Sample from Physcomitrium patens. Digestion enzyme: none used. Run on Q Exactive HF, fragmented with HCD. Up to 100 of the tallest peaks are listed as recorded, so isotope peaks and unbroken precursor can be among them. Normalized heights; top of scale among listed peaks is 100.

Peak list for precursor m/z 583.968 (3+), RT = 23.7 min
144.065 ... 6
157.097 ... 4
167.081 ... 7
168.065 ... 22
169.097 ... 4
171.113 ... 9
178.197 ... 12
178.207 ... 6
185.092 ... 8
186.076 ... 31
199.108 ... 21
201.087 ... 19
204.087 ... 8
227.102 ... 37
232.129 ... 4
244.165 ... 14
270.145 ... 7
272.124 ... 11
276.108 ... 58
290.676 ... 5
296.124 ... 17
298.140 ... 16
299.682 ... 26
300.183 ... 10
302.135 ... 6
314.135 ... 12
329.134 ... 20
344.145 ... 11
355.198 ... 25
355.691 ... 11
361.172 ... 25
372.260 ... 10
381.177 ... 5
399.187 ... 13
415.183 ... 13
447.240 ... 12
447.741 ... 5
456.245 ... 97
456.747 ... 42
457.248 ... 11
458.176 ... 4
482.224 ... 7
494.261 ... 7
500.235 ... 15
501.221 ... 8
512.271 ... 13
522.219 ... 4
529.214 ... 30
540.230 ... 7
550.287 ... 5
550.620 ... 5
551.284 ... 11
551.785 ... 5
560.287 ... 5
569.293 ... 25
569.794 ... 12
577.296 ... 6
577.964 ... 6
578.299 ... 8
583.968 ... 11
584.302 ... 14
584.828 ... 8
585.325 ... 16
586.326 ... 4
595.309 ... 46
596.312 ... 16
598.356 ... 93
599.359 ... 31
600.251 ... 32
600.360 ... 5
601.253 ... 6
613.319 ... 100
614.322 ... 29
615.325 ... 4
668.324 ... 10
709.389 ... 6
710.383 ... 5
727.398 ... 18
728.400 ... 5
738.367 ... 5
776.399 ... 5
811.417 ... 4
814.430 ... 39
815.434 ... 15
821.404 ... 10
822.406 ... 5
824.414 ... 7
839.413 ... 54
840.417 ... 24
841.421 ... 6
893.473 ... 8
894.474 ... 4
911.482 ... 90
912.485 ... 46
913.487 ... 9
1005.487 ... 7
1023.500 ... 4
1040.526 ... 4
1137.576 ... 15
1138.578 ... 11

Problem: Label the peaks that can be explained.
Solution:
  244.165 y(2)+
  372.260 y(3)+
  598.356 y(5)+
  299.682 y(5)++
  727.398 y(6)+
  814.430 y(7)+
  911.482 y(8)+
  456.245 y(8)++
  1040.526 y(9)+
  1137.576 y(10)+
  569.293 y(10)++
  776.399 y(14)++
  550.287 y(15)+++
  199.108 b(2)+
  270.145 b(3)+
  399.187 b(4)+
  500.235 b(5)+
  613.319 b(6)+
  839.413 b(8)+
  1023.500 b(10)+
  290.676 y(5)-H2O++
  709.389 y(6)-H2O+
  355.198 y(6)-H2O++
  355.691 y(6)-NH3++
  893.473 y(8)-H2O+
  447.240 y(8)-H2O++
  560.287 y(10)-H2O++
  381.177 b(4)-H2O+
  482.224 b(5)-H2O+
  595.309 b(6)-H2O+
  821.404 b(8)-H2O+
  1005.487 b(10)-H2O+
  171.113 a(2)+
  585.325 a(6)+
  811.417 a(8)+
  577.964 p-H2O+++
  583.968 p+++
  157.097 int(PS-CO)
  167.081 int(PS-H2O)
  169.097 int(PA)
  185.092 int(PS)
  201.087 int(AE)
  227.102 int(PE)
  296.124 int(EPS-H2O)
  298.140 int(PAE)
  302.135 int(AET)
  314.135 int(EPS)
  512.271 int(PAETL)
  540.230 int(PEPSE)
  668.324 int(PSEPEK)
  300.183 y(5)++ isotope
  447.741 y(8)-H2O++ isotope
  456.747 y(8)++ isotope
  457.248 y(8)++ 2nd isotope
  550.620 y(15)+++ isotope
  569.794 y(10)++ isotope
  578.299 p-H2O+++ isotope
  584.302 p+++ isotope
  586.326 a(6)+ isotope
  596.312 b(6)-H2O+ isotope
  599.359 y(5)+ isotope
  600.360 y(5)+ 2nd isotope
  614.322 b(6)+ isotope
  615.325 b(6)+ 2nd isotope
  728.400 y(6)+ isotope
  815.434 y(7)+ isotope
  822.406 b(8)-H2O+ isotope
  840.417 b(8)+ isotope
  841.421 b(8)+ 2nd isotope
  894.474 y(8)-H2O+ isotope
  912.485 y(8)+ isotope
  913.487 y(8)+ 2nd isotope
  1138.578 y(10)+ isotope

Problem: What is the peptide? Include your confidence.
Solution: TPAETLPEPSEPEKPK - almost certain